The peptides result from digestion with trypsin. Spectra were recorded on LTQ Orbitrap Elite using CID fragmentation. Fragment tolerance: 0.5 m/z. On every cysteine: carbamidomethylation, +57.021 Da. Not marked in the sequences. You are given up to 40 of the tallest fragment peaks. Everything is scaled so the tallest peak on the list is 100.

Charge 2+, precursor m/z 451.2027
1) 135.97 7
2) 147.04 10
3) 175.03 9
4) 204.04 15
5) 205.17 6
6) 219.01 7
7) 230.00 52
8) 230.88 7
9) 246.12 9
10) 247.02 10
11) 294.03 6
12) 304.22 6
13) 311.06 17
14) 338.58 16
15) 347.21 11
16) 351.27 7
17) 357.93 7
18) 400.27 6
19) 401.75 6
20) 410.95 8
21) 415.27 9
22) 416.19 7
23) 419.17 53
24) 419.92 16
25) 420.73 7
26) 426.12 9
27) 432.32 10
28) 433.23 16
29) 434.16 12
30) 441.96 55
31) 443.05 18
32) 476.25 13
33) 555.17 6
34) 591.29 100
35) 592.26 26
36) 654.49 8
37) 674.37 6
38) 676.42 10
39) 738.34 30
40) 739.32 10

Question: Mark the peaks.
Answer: 147.04 = y1 +K | 347.21 = y3 +SL | 476.25 = y4 +E | 591.29 = y5 +D | 738.34 = y6 +M(+15.99) | 311.06 = b2 +YM(+15.99) | 426.12 = b3 +D | 555.17 = b4 +E | 294.03 = b2-NH3 | 441.96 = parent-H2O 2+ | 592.26 = y5 iso1 | 739.32 = y6 iso1

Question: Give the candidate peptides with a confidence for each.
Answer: YM(+15.99)DESLK
Est. probability: 99%
Other possibilities: none in contention

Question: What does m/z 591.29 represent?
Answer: m/z 591.29 is identified as y5, representing the last 5 residues (DESLK), charge 1+.

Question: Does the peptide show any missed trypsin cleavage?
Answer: None.

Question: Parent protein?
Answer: Phosphoglycerol transferase MdoB-like AlkP superfamily enzyme (HNR31_000223, A0A7W0BWI9), residues 441 to 447.